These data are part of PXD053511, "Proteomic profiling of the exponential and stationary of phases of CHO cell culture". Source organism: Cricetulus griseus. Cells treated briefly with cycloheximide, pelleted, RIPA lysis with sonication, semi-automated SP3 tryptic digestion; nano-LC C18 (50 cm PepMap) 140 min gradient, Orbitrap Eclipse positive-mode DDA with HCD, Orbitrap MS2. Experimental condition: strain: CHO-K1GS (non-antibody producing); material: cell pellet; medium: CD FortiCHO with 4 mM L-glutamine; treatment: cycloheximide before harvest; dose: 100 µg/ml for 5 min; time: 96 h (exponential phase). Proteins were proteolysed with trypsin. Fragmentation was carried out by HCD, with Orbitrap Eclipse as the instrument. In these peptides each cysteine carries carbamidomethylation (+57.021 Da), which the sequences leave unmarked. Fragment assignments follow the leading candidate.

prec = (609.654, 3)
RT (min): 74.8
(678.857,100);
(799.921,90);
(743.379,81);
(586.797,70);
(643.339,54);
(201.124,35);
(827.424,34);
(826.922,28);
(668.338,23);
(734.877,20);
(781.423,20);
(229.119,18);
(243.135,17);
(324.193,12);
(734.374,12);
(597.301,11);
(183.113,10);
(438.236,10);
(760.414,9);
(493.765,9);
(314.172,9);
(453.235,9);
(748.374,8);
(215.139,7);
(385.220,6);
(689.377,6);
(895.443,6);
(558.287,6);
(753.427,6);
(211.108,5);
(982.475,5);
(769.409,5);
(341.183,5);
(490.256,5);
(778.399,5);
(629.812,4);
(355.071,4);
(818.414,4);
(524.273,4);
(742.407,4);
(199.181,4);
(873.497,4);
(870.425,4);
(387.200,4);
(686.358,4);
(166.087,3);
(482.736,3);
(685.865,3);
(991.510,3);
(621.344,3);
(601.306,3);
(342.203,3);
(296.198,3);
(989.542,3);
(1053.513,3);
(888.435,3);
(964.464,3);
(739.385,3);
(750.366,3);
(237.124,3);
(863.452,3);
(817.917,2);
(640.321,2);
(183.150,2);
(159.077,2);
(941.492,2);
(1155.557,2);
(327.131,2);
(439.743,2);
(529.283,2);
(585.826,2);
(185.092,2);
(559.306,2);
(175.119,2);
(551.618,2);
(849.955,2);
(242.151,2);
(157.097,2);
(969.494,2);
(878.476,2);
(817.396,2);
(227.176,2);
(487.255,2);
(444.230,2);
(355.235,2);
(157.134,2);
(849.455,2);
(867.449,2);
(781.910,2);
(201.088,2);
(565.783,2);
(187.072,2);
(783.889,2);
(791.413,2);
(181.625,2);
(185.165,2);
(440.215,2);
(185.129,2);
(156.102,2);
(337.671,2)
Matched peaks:
internal AL-CO	157.134
internal GE-CO	159.077
internal AL	185.129
internal GE	187.072
internal EA	201.088
a2	201.124
b2-H2O	211.108
internal LE-CO	215.139
b2	229.119
internal ALG	242.151
internal LE	243.135
internal LEA	314.172
b3-H2O	324.193
b3	342.203
y3	387.200
y7^2	444.230
b4-H2O	453.235
y8^2	493.765
b5-H2O	524.273
y9^2	558.287
y10^2	586.797
y5-NH3	640.321
y11^2	643.339
y12^2	678.857
y13-H2O^2	734.374
y13-H2O^2 isotope	734.877
y6-NH3	739.385
y13^2	743.379
b14^2	769.409
y14-NH3^2	791.413
y14^2	799.921
y15^2	849.455
y15^2 isotope	849.955
y7-NH3	870.425
y8-NH3	969.494
y10-NH3	1155.557
Likeliest peptide: EVLEALGEVMVNRPRD
Reliability: near certain, 99%
Chemical formula: C77H131N23O26S; Theoretical neutral mass: 1825.9356 Da; Cleavages seen: 11 of 15; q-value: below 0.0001